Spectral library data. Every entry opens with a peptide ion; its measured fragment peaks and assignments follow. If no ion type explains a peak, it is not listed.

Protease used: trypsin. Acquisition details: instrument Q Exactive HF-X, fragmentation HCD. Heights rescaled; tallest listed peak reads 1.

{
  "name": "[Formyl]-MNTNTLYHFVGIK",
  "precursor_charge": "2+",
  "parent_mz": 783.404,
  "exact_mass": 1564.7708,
  "peak_list": [[104.0545, 0.146, "immonium M"], [120.0826, 0.182, "immonium F"], [129.1041, 0.308, "y1-H2O"], [130.0881, 0.390, "y1-NH3"], [147.1149, 0.833, "y1"], [160.0448, 0.220, "b1"], [216.1007, 0.195, "int. NT"], [256.0788, 0.178, "b2-H2O"], [260.2002, 0.162, "y2"], [274.0891, 0.540, "b2"], [317.2225, 0.844, "y3"], [347.1423, 0.241, "a3"], [357.1272, 0.375, "b3-H2O"], [375.1382, 0.435, "b3"], [416.2921, 0.438, "y4"], [471.1711, 0.211, "b4-H2O"], [539.3129, 0.128, "y9^2"], [563.3641, 0.533, "y5"], [572.2213, 0.589, "b5-H2O"], [573.2111, 0.171, "b5-NH3"], [590.2318, 0.494, "b5"], [596.3364, 0.132, "y10^2"], [646.8613, 0.184, "y11^2"], [685.3045, 0.277, "b6-H2O"], [700.4245, 0.763, "y6"], [774.3971, 0.335, "p-H2O^2"], [774.8929, 0.627, "p-NH3^2"], [863.4887, 1.000, "y7"], [976.5766, 0.588, "y8"], [1003.4357, 0.176, "b8"], [1077.6252, 0.515, "y9"], [1150.5109, 0.178, "b9"], [1191.6711, 0.392, "y10"], [1249.5847, 0.149, "b10"], [1292.7218, 0.162, "y11"], [1306.5979, 0.199, "b11"]]
}
Estimated probability: 0.90